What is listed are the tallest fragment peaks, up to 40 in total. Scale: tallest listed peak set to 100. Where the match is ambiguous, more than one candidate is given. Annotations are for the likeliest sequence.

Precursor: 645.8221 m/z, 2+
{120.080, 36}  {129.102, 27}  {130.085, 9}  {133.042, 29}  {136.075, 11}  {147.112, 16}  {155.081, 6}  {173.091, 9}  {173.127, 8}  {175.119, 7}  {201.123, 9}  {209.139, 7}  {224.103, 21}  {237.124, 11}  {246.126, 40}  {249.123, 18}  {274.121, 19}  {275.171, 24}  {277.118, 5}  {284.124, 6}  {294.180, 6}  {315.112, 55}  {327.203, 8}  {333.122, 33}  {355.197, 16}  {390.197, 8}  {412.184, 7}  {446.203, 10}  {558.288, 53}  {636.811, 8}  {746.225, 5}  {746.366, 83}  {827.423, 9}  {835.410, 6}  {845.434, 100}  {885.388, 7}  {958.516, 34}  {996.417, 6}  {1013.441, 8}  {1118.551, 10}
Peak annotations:
m/z 147.112: y1 +K
m/z 275.171: y3 +GA
m/z 390.197: y4 +D
m/z 558.288: y6 +PA
m/z 746.366: y8 +TS
m/z 845.434: y9 +V
m/z 958.516: y10 +L
m/z 1118.551: y11 +C[+57.0215]
m/z 173.091: b2 +AT
m/z 333.122: b3 +C[+57.0215]
m/z 446.203: b4 +L
m/z 129.102: y1-H2O
m/z 130.085: y1-NH3
m/z 201.123: y2-NH3
m/z 827.423: y9-H2O
m/z 155.081: b2-H2O
m/z 315.112: b3-H2O
m/z 636.811: parent-H2O²⁺
m/z 246.126: C[+57.0215]L-CO internal
m/z 274.121: C[+57.0215]L internal
m/z 284.124: PAD internal
m/z 412.184: PADGA internal
m/z 133.042: C(cam) immonium
Best match: ATC[+57.0215]LVTSPADGAK (prob. 99%)
Modifications: carbamidomethylation on C3; Calculated monoisotopic mass: 1289.6286 Da; Precursor mass error: +0.8 ppm; Share of listed intensity explained: 76%; Backbone bonds with an ion: 8 of 12; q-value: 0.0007; Neutral mass: 1289.630 Da; Residues whose order the peaks leave open: A1-T2, T6-S7, P8-A9, G11-A12

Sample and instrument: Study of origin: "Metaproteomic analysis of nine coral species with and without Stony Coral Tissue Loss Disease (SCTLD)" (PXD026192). Experimental condition: organism: Dichocoenia stokesii; material: coral nubbin (tissue with skeleton). The protein sample was treated with trypsin for digestion. The measurements were made on Orbitrap Fusion Lumos.